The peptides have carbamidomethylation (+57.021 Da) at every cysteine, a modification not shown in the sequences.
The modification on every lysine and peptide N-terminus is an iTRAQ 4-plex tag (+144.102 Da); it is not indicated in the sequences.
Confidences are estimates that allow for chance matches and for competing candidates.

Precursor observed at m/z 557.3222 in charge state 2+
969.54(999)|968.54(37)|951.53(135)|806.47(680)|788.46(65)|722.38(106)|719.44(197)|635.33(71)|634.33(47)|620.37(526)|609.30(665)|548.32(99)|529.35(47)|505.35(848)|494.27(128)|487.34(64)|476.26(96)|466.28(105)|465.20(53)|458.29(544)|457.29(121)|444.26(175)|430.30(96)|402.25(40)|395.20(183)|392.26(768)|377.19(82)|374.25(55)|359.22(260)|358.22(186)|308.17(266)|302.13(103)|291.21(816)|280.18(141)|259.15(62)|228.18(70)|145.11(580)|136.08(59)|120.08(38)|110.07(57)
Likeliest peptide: YSVDLTK
Conf.: near certain, 99%
Other contenders: none
Modified residues: only the fixed ones; Molecular formula: C45[13C]6H84N10[15N]2O15; Calculated mass: 1112.6321 Da; Error: -2.0 ppm; Intensity explained: 69%; Backbone bonds with an ion: 6 of 6; Measured neutral mass: 1112.630 Da; Stretches of unproven order: none
Fragment annotation: y1 = 291.21, y2 = 392.26, y3 = 505.35, y4 = 620.37, y5 = 719.44, y6 = 806.47, b1 = 308.17, b2 = 395.20, b3 = 494.27, b4 = 609.30, b5 = 722.38, y2-18 = 374.25, y3-18 = 487.34, y6-18 = 788.46, b2-18 = 377.19, b3-18 = 476.26, a1 = 280.18, a3 = 466.28, parent-18^2+ = 548.32, int(SVD) = 302.13, imm Y = 136.08, tag ion = 145.11

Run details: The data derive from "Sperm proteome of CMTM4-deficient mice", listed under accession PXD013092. Sample from Mus musculus. The sample: material: sperm; itraq mix: Cmtm4 knockout and wild type. Digestion: trypsin. Mass spectrometer used: Q Exactive.